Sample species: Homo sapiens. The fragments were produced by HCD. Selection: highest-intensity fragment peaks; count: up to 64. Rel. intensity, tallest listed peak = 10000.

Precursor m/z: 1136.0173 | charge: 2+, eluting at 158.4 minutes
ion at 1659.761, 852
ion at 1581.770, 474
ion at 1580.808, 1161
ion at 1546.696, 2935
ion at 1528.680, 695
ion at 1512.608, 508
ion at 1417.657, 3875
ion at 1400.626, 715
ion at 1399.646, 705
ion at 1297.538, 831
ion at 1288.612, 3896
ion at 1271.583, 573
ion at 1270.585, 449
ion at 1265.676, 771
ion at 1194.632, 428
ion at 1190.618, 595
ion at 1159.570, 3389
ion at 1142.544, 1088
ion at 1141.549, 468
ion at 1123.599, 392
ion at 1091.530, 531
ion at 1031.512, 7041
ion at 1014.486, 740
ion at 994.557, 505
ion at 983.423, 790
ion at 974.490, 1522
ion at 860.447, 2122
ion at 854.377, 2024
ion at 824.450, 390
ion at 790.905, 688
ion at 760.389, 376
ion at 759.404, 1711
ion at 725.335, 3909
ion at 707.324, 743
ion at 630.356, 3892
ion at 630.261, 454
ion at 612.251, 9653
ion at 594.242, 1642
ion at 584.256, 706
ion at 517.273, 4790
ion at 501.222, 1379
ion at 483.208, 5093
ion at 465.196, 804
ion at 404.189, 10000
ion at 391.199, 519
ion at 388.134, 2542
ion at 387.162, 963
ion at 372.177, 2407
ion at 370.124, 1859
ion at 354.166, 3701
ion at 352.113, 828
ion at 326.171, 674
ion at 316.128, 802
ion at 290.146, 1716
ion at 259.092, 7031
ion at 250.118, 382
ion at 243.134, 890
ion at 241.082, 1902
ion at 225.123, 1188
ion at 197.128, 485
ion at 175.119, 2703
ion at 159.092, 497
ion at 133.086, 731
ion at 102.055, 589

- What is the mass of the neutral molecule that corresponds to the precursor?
  2270.020 Da = 2 × (m/z − 1.00728).

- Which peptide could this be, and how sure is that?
  [Gln->pyro-Glu]-QLEEELEEEQGNTELINDR, 0.99

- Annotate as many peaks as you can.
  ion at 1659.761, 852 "unassigned"
ion at 1581.770, 474 "unassigned"
ion at 1580.808, 1161 "unassigned"
ion at 1546.696, 2935 "y13"
ion at 1528.680, 695 "y13-H2O"
ion at 1512.608, 508 "unassigned"
ion at 1417.657, 3875 "y12"
ion at 1400.626, 715 "y12-NH3"
ion at 1399.646, 705 "y12-H2O"
ion at 1297.538, 831 "b11"
ion at 1288.612, 3896 "y11"
ion at 1271.583, 573 "y11-NH3"
ion at 1270.585, 449 "unassigned"
ion at 1265.676, 771 "unassigned"
ion at 1194.632, 428 "unassigned"
ion at 1190.618, 595 "unassigned"
ion at 1159.570, 3389 "y10"
ion at 1142.544, 1088 "y10-NH3"
ion at 1141.549, 468 "y10-H2O"
ion at 1123.599, 392 "unassigned"
ion at 1091.530, 531 "unassigned"
ion at 1031.512, 7041 "y9"
ion at 1014.486, 740 "y9-NH3"
ion at 994.557, 505 "unassigned"
ion at 983.423, 790 "b8"
ion at 974.490, 1522 "y8"
ion at 860.447, 2122 "y7"
ion at 854.377, 2024 "b7"
ion at 824.450, 390 "unassigned"
ion at 790.905, 688 "unassigned"
ion at 760.389, 376 "unassigned"
ion at 759.404, 1711 "y6"
ion at 725.335, 3909 "b6"
ion at 707.324, 743 "b6-H2O"
ion at 630.356, 3892 "y5"
ion at 630.261, 454 "unassigned"
ion at 612.251, 9653 "b5"
ion at 594.242, 1642 "b5-H2O"
ion at 584.256, 706 "a5"
ion at 517.273, 4790 "y4"
ion at 501.222, 1379 "LEEE internal"
ion at 483.208, 5093 "b4"
ion at 465.196, 804 "b4-H2O"
ion at 404.189, 10000 "y3"
ion at 391.199, 519 "unassigned"
ion at 388.134, 2542 "EEE internal"
ion at 387.162, 963 "y3-NH3"
ion at 372.177, 2407 "LEE internal"
ion at 370.124, 1859 "EEE-H2O internal"
ion at 354.166, 3701 "b3"
ion at 352.113, 828 "unassigned"
ion at 326.171, 674 "a3"
ion at 316.128, 802 "unassigned"
ion at 290.146, 1716 "y2"
ion at 259.092, 7031 "EE internal"
ion at 250.118, 382 "unassigned"
ion at 243.134, 890 "LE internal"
ion at 241.082, 1902 "EE-H2O internal"
ion at 225.123, 1188 "b2"
ion at 197.128, 485 "a2"
ion at 175.119, 2703 "y1"
ion at 159.092, 497 "unassigned"
ion at 133.086, 731 "unassigned"
ion at 102.055, 589 "immonium E"

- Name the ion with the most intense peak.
  At m/z 404.189 the ion is y3, which denotes the last 3 residues (NDR), charge 1+.